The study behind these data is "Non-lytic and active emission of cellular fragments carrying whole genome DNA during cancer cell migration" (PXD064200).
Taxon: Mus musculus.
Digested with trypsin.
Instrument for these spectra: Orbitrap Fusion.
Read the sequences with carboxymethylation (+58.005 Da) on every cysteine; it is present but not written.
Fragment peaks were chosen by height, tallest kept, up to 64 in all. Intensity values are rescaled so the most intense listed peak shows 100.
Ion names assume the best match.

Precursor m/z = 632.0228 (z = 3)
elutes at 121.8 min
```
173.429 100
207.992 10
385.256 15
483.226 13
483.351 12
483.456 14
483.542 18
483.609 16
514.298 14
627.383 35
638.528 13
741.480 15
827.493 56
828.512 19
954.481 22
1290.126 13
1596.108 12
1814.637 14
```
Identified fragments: 385.256 is y3, 514.298 is y4, 627.383 is y5, 827.493 is y7, 954.481 is b9
Match: FGLNHNTGLISILEPIR, probability 90%
Molecular formula: C86H140N24O24; Theoretical neutral mass: 1893.0472 Da; Precursor mass error: -0.3 ppm; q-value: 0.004; Species: Mus musculus; Neutral mass: 1893.047 Da; Residues the ladder does not order: F1-L9, S11-I12, P15-R17